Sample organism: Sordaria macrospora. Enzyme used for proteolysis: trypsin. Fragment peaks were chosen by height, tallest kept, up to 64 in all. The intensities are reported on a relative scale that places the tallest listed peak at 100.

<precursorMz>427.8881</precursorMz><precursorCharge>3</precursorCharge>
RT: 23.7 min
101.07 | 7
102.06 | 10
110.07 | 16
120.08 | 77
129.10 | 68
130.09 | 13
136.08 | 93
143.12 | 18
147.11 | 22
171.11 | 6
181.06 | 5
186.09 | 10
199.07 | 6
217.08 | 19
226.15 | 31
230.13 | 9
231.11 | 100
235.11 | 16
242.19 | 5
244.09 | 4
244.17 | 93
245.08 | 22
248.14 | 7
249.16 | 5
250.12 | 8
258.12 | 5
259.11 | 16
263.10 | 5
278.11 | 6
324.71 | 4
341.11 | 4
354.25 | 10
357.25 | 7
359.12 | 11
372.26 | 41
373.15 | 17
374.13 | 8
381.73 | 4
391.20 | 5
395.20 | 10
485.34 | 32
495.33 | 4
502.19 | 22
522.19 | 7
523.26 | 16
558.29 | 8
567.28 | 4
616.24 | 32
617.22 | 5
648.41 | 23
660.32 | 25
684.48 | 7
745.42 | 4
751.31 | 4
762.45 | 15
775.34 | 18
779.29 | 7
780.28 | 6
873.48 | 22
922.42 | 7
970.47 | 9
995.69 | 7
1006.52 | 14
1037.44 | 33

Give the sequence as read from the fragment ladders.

The precursor appears at m/z 427.8881 with charge 3+; its neutral mass is 1280.642 Da.

Reading the y ions from the C-terminus, with water plus a proton (19.018) as the start:
y1 147.11: +128.09 = K
y2 244.17: +97.06 = P
y3 372.26: +128.09 = K
y4 485.34: +113.08 = L/I
y5 648.41: +163.07 = Y
y6 762.45: +114.04 = N
y8 1006.52: +244.07 = tentatively D + E, or M(+15.99) + P, order unknown
Going from the last y ion to the whole peptide (MH+): 275.13 = tentatively F + Q, or K + M(+15.99), order unknown

From these steps alone: [gap 275.13][gap 244.07]NYLKPK. Read L as L or I.

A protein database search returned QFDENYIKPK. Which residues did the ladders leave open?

QF weighs 275.127, for the gap of 275.13.
DE weighs 244.070, for the gap of 244.07.
Peptide mass: 1280.640 Da (calculated).

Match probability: 99%
Marked peaks:
101.07: a1
102.06: Imm-E
120.08: Imm-F
129.10: y1-H2O
130.09: y1-NH3
136.08: Imm-Y
147.11: y1
217.08: int(DE-CO)
226.15: y2-H2O
235.11: int(FD-CO)
242.19: int(IK)
244.09: int(EN)
244.17: y2
245.08: int(DE)
248.14: a2
250.12: int(NY-CO)
258.12: b2-H2O
259.11: b2-NH3
263.10: int(FD)
278.11: int(NY)
324.71: y5 2+
341.11: int(DEN-H2O)
354.25: y3-H2O
359.12: int(DEN)
372.26: y3
373.15: b3-H2O
374.13: b3-NH3
381.73: y6 2+
391.20: int(NYI)
485.34: y4
502.19: b4-H2O
522.19: int(DENY)
616.24: b5-H2O
617.22: b5-NH3
648.41: y5
745.42: y6-NH3
762.45: y6
779.29: b6-H2O
780.28: b6-NH3
873.48: y7-H2O
1006.52: y8